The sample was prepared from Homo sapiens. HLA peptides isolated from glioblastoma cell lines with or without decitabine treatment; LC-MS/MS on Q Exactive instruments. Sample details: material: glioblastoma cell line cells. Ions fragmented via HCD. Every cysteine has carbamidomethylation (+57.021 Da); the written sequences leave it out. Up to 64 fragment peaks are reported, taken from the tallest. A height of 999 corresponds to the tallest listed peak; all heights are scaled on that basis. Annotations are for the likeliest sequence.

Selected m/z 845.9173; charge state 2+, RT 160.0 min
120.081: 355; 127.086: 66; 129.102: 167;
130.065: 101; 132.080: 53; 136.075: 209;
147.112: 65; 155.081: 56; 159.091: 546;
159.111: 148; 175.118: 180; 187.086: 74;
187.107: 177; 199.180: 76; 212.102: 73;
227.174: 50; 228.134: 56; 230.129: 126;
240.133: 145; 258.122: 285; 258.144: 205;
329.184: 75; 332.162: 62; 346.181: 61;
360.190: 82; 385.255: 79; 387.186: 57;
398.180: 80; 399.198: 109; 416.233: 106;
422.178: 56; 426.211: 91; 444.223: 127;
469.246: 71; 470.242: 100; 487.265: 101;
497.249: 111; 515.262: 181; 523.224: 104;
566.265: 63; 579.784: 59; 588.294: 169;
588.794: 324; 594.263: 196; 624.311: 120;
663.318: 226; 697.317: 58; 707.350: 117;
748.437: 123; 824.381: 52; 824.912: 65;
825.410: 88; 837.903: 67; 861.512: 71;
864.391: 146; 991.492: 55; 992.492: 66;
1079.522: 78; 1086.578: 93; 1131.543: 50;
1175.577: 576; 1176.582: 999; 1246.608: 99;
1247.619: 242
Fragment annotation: {"y1+ +R": 175.12, "y3+ +CS": 422.18, "y4+ +T": 523.22, "y5+ +A": 594.26, "y6+ +L": 707.35, "y9+ +GNL": 991.49, "y11+ +PS": 1175.58, "y11++": 588.29, "y12+ +A": 1246.61, "b2+ +SV": 187.11, "b3+ +A": 258.14, "b4+ +W": 444.22, "b5+ +A": 515.26, "y11-NH3++": 579.78, "b3-H2O+": 240.13, "b4-H2O+": 426.21, "b5-H2O+": 497.25, "a2+": 159.11, "a5+": 487.27, "Imm-W": 159.09, "y11++ iso1": 588.79, "y9+ iso1": 992.49, "y11+ iso1": 1176.58, "y12+ iso1": 1247.62}
Match: SVAWAPSGNLLATCSR isolated at M+1
Est. probability: 0.60
Not ruled out: SVAWAPSGN[Deamidated]LLATCSR, probability 0.30
Deamidation and a 13C precursor both add about 1 Da.
Taxon: Homo sapiens
Precursor neutral mass: 1689.820 Da (M+1 peak)